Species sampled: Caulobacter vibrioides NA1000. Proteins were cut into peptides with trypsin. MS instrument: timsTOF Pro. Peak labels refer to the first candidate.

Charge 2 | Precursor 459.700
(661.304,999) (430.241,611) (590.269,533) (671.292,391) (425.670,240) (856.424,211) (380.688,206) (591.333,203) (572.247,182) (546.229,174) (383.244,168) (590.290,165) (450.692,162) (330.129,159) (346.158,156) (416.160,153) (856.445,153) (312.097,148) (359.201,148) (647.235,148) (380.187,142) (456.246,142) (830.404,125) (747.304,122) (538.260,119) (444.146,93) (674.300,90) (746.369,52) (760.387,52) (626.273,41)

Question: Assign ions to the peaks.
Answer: 359.201 (y3+ +SPR) | 430.241 (y4+ +A) | 590.269 (y5+ +C(+57.02)) | 661.304 (y6+ +A) | 647.235 (b6+) | 450.692 (precursor-H2O++) | 416.160 (internal C(+57.02)ASP)

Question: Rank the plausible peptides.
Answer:
- C(+57.02)PAC(+57.02)ASPR, confident

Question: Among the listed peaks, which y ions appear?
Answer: y3, y4, y5 and y6.

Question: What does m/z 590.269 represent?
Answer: m/z: 590.269 | Ion: y5+ | Description: the last 5 residues (CASPR), charge 1+

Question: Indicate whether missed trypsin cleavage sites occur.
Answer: No, none.